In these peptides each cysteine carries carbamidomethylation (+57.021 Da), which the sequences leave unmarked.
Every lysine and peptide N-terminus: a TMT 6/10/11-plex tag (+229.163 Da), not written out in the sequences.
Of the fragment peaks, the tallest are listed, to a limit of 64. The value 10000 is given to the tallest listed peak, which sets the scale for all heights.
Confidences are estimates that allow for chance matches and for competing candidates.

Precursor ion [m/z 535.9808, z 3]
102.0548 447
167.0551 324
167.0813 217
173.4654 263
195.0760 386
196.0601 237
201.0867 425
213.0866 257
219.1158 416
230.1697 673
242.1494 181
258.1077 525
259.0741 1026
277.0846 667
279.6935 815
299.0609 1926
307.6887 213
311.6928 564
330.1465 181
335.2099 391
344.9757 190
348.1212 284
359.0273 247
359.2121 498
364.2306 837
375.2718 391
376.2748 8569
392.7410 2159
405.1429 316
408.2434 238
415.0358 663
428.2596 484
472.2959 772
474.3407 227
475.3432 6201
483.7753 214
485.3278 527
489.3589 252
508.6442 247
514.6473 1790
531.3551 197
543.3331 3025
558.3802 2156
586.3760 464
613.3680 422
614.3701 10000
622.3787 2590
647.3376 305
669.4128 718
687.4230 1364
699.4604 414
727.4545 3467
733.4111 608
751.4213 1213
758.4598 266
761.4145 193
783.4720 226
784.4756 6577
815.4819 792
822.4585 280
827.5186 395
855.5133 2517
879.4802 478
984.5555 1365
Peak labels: immonium E 102.05; AE internal 201.09; tag ion 230.17; ALG internal 242.15; GAE internal 258.11; EM(ox)-18 internal 259.07; EM(ox) internal 277.08; y3-64^2 279.69; y3^2 311.69; AEM(ox) internal 348.12; b1 359.21; y1 376.27; GAEM(ox) internal 405.14; b2 472.30; y2 475.34; precursor-64^3 514.65; b3 543.33; y3-64 558.38; a4 586.38; b4 614.37; y3 622.38; y4-64 687.42; a5 699.46; b5 727.45; y4-18 733.41; y4 751.42; y5-64 758.46; b6 784.48; y6-64 815.48; y5 822.46; a7 827.52; b7 855.51; y6 879.48; b8 984.56
Suggested sequence: ELAALGAEM(ox)VK
Certainty: secure
Elemental formula: C65[13C]8H126N14[15N]2O21S
Matched intensity: 82%
Taxon: Chaetomium thermophilum
Precursor neutral mass: 1604.921 Da
Order taken from the database: none

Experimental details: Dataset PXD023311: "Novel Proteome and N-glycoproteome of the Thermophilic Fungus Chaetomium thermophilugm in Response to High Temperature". Sample organism: Thermochaetoides thermophila. Conditions of this sample: strain: CGMCC 3.17990; material: mycelium; medium: CCM medium; time: 3 days growth; temperature: 30, 50 and 55 °C mixed in one TMT set; fraction: 3. The peptides come from proteins digested with trypsin. The peptide ions were fragmented by HCD; the mass spectrometer was Q Exactive Plus.